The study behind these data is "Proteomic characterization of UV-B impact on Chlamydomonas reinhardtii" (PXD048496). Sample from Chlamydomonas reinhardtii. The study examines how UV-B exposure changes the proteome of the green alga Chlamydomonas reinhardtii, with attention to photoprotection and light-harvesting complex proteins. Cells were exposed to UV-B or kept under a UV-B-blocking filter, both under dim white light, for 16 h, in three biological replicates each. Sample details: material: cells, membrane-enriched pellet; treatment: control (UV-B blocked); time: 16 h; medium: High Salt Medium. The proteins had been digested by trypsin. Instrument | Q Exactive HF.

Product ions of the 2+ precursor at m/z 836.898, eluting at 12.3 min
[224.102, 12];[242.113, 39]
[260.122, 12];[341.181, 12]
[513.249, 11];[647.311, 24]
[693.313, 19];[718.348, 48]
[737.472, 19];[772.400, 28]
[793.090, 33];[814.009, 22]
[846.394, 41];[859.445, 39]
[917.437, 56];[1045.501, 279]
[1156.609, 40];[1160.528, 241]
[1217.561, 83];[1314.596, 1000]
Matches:
1) ASTVPGN(deam)GAAQAANAESR 99%
Modifications: deamidation on N7
Calculated monoisotopic mass: 1671.7812 Da
Share of listed intensity explained: 89%
Cleavages seen: 9 of 17
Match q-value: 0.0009
Order not fixed by the main ion series: A1-T3, G8-A9, A13-R18
Assigned peaks:
242.113  b3-H2O
260.122  b3
341.181  b4-H2O
647.311  y6
718.348  y7
846.394  y8
917.437  y9
1045.501  y11
1160.528  y12
1217.561  y13
1314.596  y14